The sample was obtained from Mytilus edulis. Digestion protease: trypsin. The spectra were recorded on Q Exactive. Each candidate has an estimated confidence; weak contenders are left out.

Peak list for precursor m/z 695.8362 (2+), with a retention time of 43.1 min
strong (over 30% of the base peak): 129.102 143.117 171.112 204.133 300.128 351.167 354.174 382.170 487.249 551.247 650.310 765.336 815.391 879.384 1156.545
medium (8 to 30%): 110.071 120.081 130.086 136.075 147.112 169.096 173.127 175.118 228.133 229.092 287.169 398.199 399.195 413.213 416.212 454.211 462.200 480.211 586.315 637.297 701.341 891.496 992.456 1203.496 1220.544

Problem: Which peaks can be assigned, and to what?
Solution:
mz,ion
147.112,y1 +K
204.133,y2 +G
351.167,y3 +M[+15.9949]
480.211,y4 +E
551.247,y5 +A
650.310,y6 +V
765.336,y7 +D
879.384,y8 +N
992.456,y9 +I
1220.544,y12 +GGN
171.112,b2 +VA
228.133,b3 +G
399.195,b5 +GN
129.102,y1-H2O
130.086,y1-NH3
287.169,y3-CH4SO
416.212,y4-CH4SO
462.200,y4-H2O
487.249,y5-CH4SO
586.315,y6-CH4SO
701.341,y7-CH4SO
1156.545,y12-CH4SO
637.297,y13-H2O^2
382.170,b5-NH3
143.117,a2
229.092,GGN internal
300.128,AGGN internal

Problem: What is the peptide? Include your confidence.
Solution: {"VAGGNINDVAEM[+15.9949]GK": "99%"}

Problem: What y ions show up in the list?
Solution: y1, y2, y3, y4, y5, y6, y7, y8, y9 and y12.

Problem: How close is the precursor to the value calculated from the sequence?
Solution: The calculated m/z equals 695.8352; accordingly, the error equals +1.5 ppm.